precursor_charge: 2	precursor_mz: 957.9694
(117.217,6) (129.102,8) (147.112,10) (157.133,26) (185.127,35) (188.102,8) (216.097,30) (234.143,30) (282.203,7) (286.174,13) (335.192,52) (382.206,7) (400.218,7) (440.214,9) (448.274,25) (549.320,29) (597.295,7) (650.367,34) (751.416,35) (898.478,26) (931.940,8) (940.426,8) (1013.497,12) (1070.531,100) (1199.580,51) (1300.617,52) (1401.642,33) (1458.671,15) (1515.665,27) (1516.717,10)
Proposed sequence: LATNGGTTEGDFTTTLTSK (confident, 99%)
Mass error: +1.3 ppm; Matched intensity: 86%; Backbone bonds with an ion: 16 of 18; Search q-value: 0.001; Precursor neutral mass: 1913.924 Da; Order not shown by the fragments: L1-A2, G6-T7
Assigned peaks:
(117.217,6) [?] (129.102,8) [y1-H2O] (147.112,10) [y1] (157.133,26) [a2] (185.127,35) [b2] (188.102,8) [int. TN-CO] (216.097,30) [int. TN] (234.143,30) [y2] (282.203,7) [?] (286.174,13) [b3] (335.192,52) [y3] (382.206,7) [b4-H2O] (400.218,7) [b4] (440.214,9) [b5-NH3] (448.274,25) [y4] (549.320,29) [y5] (597.295,7) [b7-H2O] (650.367,34) [y6] (751.416,35) [y7] (898.478,26) [y8] (931.940,8) [?] (940.426,8) [?] (1013.497,12) [y9] (1070.531,100) [y10] (1199.580,51) [y11] (1300.617,52) [y12] (1401.642,33) [?] (1458.671,15) [y14] (1515.665,27) [?] (1516.717,10) [?]

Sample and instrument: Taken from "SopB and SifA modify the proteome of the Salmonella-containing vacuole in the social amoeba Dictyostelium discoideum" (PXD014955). Organisms in this study: Dictyostelium discoideum and Salmonella enterica subsp. enterica serovar Typhimurium str. 14028S. Sample conditions: fraction: gel slice 7. Peptides were produced with trypsin as the protease. Which instrument and fragmentation? Q Exactive and HCD.